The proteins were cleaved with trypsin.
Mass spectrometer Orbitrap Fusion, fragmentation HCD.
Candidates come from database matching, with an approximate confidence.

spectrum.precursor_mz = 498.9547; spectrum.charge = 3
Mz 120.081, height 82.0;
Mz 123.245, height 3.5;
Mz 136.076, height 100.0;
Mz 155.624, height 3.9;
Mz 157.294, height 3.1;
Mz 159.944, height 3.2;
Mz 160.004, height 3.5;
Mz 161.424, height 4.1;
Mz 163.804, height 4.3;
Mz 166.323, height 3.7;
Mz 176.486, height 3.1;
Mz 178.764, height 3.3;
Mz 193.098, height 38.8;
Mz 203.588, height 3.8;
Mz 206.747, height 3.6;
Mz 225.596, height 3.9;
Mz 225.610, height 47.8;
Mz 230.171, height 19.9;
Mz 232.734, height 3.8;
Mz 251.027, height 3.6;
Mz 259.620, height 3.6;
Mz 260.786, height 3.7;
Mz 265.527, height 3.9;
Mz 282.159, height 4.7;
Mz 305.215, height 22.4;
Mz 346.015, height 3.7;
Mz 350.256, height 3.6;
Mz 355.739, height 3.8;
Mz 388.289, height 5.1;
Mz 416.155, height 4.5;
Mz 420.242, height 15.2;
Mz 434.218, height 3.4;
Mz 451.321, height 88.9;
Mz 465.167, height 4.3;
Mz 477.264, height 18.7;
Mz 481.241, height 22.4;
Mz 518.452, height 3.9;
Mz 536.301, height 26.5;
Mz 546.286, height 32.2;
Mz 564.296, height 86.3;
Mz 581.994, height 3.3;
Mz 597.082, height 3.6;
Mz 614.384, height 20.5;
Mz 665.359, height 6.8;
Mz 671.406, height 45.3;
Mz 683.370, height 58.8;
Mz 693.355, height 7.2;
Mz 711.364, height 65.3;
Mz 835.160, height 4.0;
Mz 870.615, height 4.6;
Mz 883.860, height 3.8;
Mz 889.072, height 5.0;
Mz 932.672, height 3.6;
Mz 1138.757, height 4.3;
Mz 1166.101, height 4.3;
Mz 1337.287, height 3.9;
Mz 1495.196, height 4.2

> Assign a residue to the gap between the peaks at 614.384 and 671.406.
The gap comes to 57.022. The residue that fits is glycine (G), residue mass 57.021.

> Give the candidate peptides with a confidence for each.
[TMTpro]-DGSFIGYK[TMTpro] [high]

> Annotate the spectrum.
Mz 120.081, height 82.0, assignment imm(F);
Mz 123.245, height 3.5, assignment none;
Mz 136.076, height 100.0, assignment imm(Y);
Mz 155.624, height 3.9, assignment none;
Mz 157.294, height 3.1, assignment none;
Mz 159.944, height 3.2, assignment none;
Mz 160.004, height 3.5, assignment none;
Mz 161.424, height 4.1, assignment none;
Mz 163.804, height 4.3, assignment none;
Mz 166.323, height 3.7, assignment none;
Mz 176.486, height 3.1, assignment none;
Mz 178.764, height 3.3, assignment none;
Mz 193.098, height 38.8, assignment none;
Mz 203.588, height 3.8, assignment none;
Mz 206.747, height 3.6, assignment none;
Mz 225.596, height 3.9, assignment none;
Mz 225.610, height 47.8, assignment none;
Mz 230.171, height 19.9, assignment none;
Mz 232.734, height 3.8, assignment none;
Mz 251.027, height 3.6, assignment none;
Mz 259.620, height 3.6, assignment none;
Mz 260.786, height 3.7, assignment none;
Mz 265.527, height 3.9, assignment none;
Mz 282.159, height 4.7, assignment none;
Mz 305.215, height 22.4, assignment cleaved tag;
Mz 346.015, height 3.7, assignment none;
Mz 350.256, height 3.6, assignment none;
Mz 355.739, height 3.8, assignment none;
Mz 388.289, height 5.1, assignment none;
Mz 416.155, height 4.5, assignment none;
Mz 420.242, height 15.2, assignment b_1;
Mz 434.218, height 3.4, assignment none;
Mz 451.321, height 88.9, assignment y_1;
Mz 465.167, height 4.3, assignment none;
Mz 477.264, height 18.7, assignment b_2;
Mz 481.241, height 22.4, assignment none;
Mz 518.452, height 3.9, assignment none;
Mz 536.301, height 26.5, assignment a_3;
Mz 546.286, height 32.2, assignment b_3-H2O;
Mz 564.296, height 86.3, assignment b_3;
Mz 581.994, height 3.3, assignment none;
Mz 597.082, height 3.6, assignment none;
Mz 614.384, height 20.5, assignment y_2;
Mz 665.359, height 6.8, assignment none;
Mz 671.406, height 45.3, assignment y_3;
Mz 683.370, height 58.8, assignment a_4;
Mz 693.355, height 7.2, assignment b_4-H2O;
Mz 711.364, height 65.3, assignment b_4;
Mz 835.160, height 4.0, assignment none;
Mz 870.615, height 4.6, assignment none;
Mz 883.860, height 3.8, assignment none;
Mz 889.072, height 5.0, assignment none;
Mz 932.672, height 3.6, assignment none;
Mz 1138.757, height 4.3, assignment none;
Mz 1166.101, height 4.3, assignment none;
Mz 1337.287, height 3.9, assignment none;
Mz 1495.196, height 4.2, assignment none

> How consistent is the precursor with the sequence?
theoretical_mz=498.9531; error=+3.2 ppm.

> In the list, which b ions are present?
b1, b2, b3 and b4.

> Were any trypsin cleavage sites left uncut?
Missed cleavages: none.